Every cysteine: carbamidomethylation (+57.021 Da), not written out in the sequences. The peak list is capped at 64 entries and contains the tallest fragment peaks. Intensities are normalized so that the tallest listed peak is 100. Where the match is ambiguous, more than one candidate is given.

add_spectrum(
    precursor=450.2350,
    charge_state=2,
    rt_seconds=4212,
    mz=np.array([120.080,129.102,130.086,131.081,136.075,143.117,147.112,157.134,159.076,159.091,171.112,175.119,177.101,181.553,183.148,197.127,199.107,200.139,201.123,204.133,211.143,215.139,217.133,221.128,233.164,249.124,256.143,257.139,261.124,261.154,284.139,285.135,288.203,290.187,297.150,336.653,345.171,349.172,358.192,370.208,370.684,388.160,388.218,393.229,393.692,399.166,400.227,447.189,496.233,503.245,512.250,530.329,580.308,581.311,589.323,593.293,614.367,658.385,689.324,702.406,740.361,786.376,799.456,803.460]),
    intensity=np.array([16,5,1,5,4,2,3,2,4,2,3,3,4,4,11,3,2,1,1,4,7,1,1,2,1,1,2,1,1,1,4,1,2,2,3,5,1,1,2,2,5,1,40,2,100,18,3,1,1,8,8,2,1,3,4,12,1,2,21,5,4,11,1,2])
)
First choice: LPWDPSGK (0.99)
Taxon: Mus musculus
Cleavage: one end was not made by the enzyme
Assignments:
- y7^2+, 393.69
- y4, 388.22
- y6, 689.32
- internal PWD, 399.17
- a2, 183.15
- y7, 786.38
- y5, 503.25
- b4, 512.25
- b2, 211.14
- y6-NH3^2+, 336.65
- y1-H2O, 129.10
- internal PW, 284.14
- y2, 204.13
- y1, 147.11
- imm. W, 159.09
- y4-H2O, 370.21
- internal PW-CO, 256.14
- y1-NH3, 130.09

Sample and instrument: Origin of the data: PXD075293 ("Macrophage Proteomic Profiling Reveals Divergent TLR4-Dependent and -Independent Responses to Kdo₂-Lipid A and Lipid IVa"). Organism(s): Mus musculus. Experimental condition: strain: immortalized bone-marrow-derived macrophages (iBMDM); material: cells; genotype: wild type; treatment: Pam3CSK4 priming then transfected Kdo2-lipid A (double stimulation); time: 6 h priming then 24 h transfection. Enzymatic digestion was performed using trypsin. Fragment spectra were generated by HCD and measured on LTQ Orbitrap Elite.